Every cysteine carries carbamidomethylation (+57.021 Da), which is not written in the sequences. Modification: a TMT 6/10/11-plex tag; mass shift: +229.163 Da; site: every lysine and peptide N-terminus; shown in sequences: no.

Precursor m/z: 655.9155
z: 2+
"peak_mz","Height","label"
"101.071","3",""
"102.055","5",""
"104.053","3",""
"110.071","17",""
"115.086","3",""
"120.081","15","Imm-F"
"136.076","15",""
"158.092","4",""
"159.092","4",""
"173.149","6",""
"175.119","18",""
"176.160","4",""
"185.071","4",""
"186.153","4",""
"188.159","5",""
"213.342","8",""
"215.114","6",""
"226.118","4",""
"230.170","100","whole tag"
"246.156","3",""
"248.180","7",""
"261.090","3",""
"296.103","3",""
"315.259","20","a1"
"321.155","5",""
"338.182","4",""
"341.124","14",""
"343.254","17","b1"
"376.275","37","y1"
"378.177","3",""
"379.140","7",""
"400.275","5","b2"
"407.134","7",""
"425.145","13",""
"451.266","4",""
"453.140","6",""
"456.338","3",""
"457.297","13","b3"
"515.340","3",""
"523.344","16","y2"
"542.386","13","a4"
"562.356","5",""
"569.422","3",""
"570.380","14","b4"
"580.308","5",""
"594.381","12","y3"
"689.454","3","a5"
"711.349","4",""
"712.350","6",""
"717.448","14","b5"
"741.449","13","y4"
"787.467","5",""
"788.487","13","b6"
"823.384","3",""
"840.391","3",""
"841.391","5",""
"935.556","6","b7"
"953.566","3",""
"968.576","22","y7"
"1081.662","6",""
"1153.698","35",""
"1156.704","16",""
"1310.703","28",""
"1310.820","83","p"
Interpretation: IGGIFAFK - secure
Modified residues: only the fixed ones
Molecular formula: C59[13C]8H105N11[15N]2O13
Monoisotopic mass: 1309.8164 Da
Backbone bonds with an ion: 7 of 7
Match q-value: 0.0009
Protein's organism: Homo sapiens
Measured neutral mass: 1309.816 Da
Order not fixed by the main ion series: none

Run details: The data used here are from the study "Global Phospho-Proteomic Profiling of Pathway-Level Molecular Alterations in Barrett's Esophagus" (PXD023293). This sample is of Homo sapiens origin. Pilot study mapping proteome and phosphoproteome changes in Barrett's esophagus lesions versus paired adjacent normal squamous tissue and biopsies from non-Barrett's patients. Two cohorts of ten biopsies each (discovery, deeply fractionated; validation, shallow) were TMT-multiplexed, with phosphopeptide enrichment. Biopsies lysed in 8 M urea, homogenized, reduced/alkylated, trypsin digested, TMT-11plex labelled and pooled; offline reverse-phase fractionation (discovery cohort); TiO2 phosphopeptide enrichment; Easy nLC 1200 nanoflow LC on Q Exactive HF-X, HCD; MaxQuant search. Experimental condition: material: esophageal biopsy; multiplexed: Barrett's esophagus, paired adjacent normal and non-Barrett's control biopsies. The protease used was trypsin. Analysis was carried out on Q Exactive HF-X. Peaks come from MaxQuant's processed lists, in which most multiply charged fragments are given as 1+.